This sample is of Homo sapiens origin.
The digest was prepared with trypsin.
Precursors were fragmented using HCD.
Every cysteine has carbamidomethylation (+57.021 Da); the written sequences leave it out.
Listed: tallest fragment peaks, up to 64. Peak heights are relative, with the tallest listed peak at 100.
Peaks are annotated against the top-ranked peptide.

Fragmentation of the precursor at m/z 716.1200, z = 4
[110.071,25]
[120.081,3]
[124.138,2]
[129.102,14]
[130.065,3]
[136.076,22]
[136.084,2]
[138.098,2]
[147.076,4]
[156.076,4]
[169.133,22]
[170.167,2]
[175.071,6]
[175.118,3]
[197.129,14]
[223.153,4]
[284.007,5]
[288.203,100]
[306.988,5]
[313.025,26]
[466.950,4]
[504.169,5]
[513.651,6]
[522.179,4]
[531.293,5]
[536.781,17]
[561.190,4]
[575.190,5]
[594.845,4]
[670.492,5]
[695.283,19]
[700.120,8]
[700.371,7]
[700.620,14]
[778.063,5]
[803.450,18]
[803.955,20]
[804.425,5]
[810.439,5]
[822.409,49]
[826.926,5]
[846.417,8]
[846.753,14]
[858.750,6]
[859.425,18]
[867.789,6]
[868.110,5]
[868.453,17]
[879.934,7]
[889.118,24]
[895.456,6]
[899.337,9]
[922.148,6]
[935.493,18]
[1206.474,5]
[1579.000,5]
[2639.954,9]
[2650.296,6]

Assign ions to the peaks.
y1	175.12
y2	288.20
y4	531.29
y6	822.41
y7	935.49
y8^2	536.78
y13^2	879.93
y19^3	846.42
y20^3	889.12
y21^3	922.15
b2	197.13
b13^2	826.93
b14^2	895.46
b20^3	858.75
a2	169.13
parent-CH4SO^4	700.12
immonium H	110.07
immonium F	120.08
immonium Y	136.08
parent-CH4SO^4 iso1	700.37
parent-CH4SO^4 iso2	700.62
y19^3 iso1	846.75

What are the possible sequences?
PVKNTFLRM[Oxidation]WIYSHHIYQQDLR (confident)

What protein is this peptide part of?
RWD domain-containing protein 2A (RWDD2A, Q9UIY3), residues 150 to 171.

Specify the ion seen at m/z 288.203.
m/z 288.203 is due to y2, that is, the last 2 residues (LR), charge 1+.

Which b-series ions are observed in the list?
b2, b13, b14 and b20.

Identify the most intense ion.
m/z 288.203 = y2; the last 2 residues (LR), charge 1+.